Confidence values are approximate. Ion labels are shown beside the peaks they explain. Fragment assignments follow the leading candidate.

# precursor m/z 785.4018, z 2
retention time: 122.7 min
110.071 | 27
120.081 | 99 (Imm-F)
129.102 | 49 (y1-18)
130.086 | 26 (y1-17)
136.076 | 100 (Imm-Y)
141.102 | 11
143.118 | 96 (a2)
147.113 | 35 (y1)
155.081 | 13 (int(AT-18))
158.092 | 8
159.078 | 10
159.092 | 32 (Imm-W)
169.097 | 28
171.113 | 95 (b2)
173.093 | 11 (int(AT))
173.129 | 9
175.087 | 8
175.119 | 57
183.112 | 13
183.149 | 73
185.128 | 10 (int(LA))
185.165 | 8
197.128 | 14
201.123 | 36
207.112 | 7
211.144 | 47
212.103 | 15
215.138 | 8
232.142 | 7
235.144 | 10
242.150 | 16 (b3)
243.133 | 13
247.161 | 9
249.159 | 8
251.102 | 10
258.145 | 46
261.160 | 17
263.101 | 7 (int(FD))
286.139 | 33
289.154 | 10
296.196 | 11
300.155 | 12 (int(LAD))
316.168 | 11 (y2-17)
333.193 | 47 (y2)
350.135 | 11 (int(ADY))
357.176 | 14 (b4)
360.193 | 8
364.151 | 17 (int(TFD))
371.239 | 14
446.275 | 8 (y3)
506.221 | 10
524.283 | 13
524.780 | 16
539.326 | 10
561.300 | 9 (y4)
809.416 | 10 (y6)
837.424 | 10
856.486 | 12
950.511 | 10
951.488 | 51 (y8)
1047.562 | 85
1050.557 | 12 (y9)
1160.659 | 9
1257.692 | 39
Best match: GLADYVAATFDIWK - 0.99
Modifications: none; Molecular formula: C75H108N16O21; Precursor error: +1.0 ppm; Explained intensity: 50%; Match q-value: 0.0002; From protein: FAST kinase domain-containing protein 2, mitochondrial (FASTKD2, Q9NYY8); Taxon: Homo sapiens; Measured neutral mass: 1568.789 Da; Order not fixed by the main ion series: G1-L2, T9-F10

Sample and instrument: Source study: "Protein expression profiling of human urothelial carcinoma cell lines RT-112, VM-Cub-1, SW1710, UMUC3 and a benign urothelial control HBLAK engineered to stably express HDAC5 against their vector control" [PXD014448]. organism=Homo sapiens. Recorded for this sample: strain: SW1710; material: cultured cells; genotype: empty vector control; health: urothelial carcinoma; medium: DMEM GlutaMAX with 10% fetal calf serum. Proteins were cut into peptides with trypsin. Fragment spectra were generated by HCD and measured on Q Exactive.